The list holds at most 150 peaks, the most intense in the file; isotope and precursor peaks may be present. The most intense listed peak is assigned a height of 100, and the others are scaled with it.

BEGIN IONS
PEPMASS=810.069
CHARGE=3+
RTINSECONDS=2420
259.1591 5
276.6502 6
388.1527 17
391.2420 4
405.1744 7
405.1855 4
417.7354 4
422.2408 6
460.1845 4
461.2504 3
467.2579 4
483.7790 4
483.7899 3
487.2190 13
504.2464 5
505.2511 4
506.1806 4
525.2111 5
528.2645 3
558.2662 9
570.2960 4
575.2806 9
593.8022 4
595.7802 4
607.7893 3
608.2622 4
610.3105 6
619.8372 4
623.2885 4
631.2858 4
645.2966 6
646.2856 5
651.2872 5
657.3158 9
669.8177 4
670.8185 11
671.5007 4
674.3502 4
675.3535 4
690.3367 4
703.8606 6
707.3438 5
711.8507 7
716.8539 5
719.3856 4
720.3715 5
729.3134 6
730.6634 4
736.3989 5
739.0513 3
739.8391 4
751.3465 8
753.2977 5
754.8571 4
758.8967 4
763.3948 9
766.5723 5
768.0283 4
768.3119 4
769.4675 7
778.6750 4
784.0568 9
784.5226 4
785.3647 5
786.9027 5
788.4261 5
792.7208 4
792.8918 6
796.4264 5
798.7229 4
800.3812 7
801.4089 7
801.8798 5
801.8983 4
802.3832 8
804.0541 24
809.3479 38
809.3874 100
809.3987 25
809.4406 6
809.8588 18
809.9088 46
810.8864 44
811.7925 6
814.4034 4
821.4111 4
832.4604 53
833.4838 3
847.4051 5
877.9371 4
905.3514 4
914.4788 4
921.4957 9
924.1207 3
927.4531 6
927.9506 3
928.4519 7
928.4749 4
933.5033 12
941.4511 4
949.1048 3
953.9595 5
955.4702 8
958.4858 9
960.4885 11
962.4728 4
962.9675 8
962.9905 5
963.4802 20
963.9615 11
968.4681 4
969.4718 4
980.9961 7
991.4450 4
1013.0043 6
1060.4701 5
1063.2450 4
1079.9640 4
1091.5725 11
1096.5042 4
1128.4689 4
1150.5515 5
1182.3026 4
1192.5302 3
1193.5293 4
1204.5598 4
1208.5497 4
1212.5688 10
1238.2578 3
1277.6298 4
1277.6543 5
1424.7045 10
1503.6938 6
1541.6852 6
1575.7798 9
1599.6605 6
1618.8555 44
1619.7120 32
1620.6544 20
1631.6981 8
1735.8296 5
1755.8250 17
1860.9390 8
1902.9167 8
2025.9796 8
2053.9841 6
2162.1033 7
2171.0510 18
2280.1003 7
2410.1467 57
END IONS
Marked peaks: {"832.4604": "y7", "804.0541": "precursor-18^3+", "2171.0510": "y20", "388.1527": "b3-17", "487.2190": "b4-17", "933.5033": "y8", "1091.5725": "y10", "1424.7045": "y13", "575.2806": "b5", "657.3158": "b6-17", "1860.9390": "y18-64", "962.9675": "y18^2+", "405.1744": "b3", "928.4519": "y17^2+ iso2", "703.8606": "y13-18^2+", "422.2408": "y3", "927.4531": "y17^2+", "1150.5515": "y21^2+", "504.2464": "b4", "953.9595": "y18-18^2+", "1277.6543": "y12", "674.3502": "b6", "1208.5497": "b11", "467.2579": "y8^2+", "675.3535": "b6 iso1", "754.8571": "y14-17^2+", "927.9506": "y17^2+ iso1"}
Match: QEFVAVNDTFGESATPAELM(ox)KK, 0.99
PTMs: oxidation on M20
Monoisotopic mass: 2427.1628 Da
Precursor neutral mass: 2427.185 Da

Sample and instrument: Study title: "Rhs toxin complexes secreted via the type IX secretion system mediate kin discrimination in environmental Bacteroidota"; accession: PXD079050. Derived from Chryseobacterium nematophagum. The sample: material: culture supernatant (secreted proteins); time: overnight culture; extract: TCA precipitation. Protein digestion was performed with trypsin. Tandem mass spectra were obtained on timsTOF HT.